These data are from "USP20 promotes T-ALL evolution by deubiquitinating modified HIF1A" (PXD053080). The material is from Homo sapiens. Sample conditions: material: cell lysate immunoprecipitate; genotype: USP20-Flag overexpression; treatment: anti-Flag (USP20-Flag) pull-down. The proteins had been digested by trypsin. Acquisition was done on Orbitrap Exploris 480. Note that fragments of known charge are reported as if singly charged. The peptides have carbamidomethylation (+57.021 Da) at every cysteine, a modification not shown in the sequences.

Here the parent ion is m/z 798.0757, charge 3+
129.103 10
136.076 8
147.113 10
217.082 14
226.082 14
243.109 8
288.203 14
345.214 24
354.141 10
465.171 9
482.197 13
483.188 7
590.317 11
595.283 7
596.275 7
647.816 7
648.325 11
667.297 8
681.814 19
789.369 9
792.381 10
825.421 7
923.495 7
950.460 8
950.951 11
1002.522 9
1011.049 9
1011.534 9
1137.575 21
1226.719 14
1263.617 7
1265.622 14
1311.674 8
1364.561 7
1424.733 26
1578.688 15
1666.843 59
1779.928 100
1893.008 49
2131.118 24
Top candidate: ENQQIINQIQESHAEIIQEK
Match probability: 0.90
Other contenders: -
Modifications: none
Molecular formula: C101H166N30O37
Theoretical neutral mass: 2391.2030 Da
Share of listed intensity explained: 62%
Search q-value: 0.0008
Observed mass: 2391.205 Da
Explained peaks:
147.11,y1 +K
1424.73,y12
1666.84,y14 +NQ
1779.93,y15 +I
1893.01,y16 +I
1011.05,y17++ +Q
129.10,y1-H2O
647.82,y11-NH3++
1002.52,y17-NH3++
2131.12,y18-H2O
226.08,b2-H2O
354.14,b3-H2O
482.20,b4-H2O
483.19,b4-NH3
595.28,b5-H2O
596.28,b5-NH3
950.46,b8-H2O
217.08,ES internal
243.11,NQ internal